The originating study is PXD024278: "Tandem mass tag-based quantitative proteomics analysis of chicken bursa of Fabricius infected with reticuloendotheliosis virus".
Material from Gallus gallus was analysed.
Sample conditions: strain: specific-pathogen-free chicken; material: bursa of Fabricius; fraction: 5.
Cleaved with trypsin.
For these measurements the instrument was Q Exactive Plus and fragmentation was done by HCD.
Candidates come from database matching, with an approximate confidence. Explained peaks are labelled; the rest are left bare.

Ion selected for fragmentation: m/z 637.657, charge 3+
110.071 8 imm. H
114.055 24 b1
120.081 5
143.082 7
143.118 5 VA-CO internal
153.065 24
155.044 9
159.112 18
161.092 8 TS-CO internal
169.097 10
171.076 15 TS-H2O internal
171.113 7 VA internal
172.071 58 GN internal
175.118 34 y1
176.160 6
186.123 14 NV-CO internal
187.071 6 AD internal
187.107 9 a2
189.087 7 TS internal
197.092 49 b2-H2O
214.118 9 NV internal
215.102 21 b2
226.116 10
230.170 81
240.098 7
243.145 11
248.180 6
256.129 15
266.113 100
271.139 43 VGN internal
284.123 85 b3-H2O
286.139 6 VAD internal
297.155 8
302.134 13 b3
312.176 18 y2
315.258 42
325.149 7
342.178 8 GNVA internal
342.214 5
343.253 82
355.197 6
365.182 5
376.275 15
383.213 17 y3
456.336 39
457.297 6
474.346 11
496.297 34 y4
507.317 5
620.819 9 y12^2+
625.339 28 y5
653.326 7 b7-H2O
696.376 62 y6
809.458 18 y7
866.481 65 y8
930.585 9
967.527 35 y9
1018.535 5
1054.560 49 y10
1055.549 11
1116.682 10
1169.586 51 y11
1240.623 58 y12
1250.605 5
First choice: (ac)-ATSVGNVADSTGLAELAHR 0.99
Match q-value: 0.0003 | Organism: Gallus gallus | Observed mass: 1909.949 Da | Residues whose order the peaks leave open: V4-V7